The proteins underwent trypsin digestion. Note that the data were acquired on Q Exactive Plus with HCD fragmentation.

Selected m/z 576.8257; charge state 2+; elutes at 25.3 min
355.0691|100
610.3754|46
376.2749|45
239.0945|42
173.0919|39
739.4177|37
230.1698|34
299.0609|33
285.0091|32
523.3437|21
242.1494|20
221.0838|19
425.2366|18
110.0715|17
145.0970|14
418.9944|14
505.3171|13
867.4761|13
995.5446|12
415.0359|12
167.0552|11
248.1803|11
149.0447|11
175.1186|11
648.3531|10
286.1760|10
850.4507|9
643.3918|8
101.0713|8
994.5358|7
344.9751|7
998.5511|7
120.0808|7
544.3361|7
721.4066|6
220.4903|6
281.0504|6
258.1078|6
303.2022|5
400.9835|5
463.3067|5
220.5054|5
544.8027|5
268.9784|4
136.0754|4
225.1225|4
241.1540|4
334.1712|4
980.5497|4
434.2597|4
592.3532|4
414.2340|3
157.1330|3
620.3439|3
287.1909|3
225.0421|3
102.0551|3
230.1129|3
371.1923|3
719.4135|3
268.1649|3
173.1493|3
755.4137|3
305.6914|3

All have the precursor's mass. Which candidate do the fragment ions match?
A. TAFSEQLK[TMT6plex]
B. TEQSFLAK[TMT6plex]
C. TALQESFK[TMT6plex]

Answer: C
Matched b and y ion counts: 3 for A, 1 for B and 8 for C.

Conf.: 99%
Matched peaks:
376.2749  y1
523.3437  y2
610.3754  y3
739.4177  y4
867.4761  y5
173.0919  b2
286.1760  b3
414.2340  b4
721.4066  y4-H2O
850.4507  y5-NH3
425.2366  y5-H2O(2+)
268.1649  b3-H2O
145.0970  a2
371.1923  int LQE
101.0713  imm(Q)
102.0551  imm(E)
120.0808  imm(F)
230.1698  cleaved tag